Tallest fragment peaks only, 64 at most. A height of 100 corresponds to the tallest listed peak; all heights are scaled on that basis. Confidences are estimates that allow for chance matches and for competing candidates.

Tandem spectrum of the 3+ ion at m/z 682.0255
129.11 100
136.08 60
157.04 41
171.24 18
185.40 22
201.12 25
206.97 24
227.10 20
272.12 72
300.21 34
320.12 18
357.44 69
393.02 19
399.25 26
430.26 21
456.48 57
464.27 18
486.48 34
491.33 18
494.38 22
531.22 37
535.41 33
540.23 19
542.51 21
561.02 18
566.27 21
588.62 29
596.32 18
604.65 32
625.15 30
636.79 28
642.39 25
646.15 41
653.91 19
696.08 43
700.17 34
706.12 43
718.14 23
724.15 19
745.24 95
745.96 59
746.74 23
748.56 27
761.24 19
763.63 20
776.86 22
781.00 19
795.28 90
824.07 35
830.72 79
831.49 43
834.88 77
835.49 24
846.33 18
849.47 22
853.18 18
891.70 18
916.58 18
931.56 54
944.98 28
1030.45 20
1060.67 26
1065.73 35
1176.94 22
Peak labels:
* 129.11 = a2
* 745.24 = y13++
* 795.28 = y14++
* 830.72 = y15++
* 272.12 = b3
* 456.48 = b5
* 696.08 = y12++
* 157.04 = b2
* 531.22 = y9++
* 588.62 = y10++
* 944.98 = y17++
* 1060.67 = y9
* 835.49 = b16++
Possible identities:
1) GVDLAVVTNDLVTKEDAER, probability 99%
Modified residues: none | Monoisotopic mass: 2043.0484 Da | Mass error: +3.1 ppm | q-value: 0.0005 | Organism: Methylorubrum extorquens | Order not shown by the fragments: G1-V2, T8-N9, L11-D16, A17-R19

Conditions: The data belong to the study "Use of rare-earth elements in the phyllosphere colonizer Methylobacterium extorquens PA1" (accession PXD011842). Sample species: Methylorubrum extorquens PA1. The sample: strain: PA1; material: bacterial cells. Proteins were cut into peptides with trypsin. The fragmentation method was HCD, and the measurements were made on Orbitrap Fusion. Fragment m/z values are accurate only to about 0.5.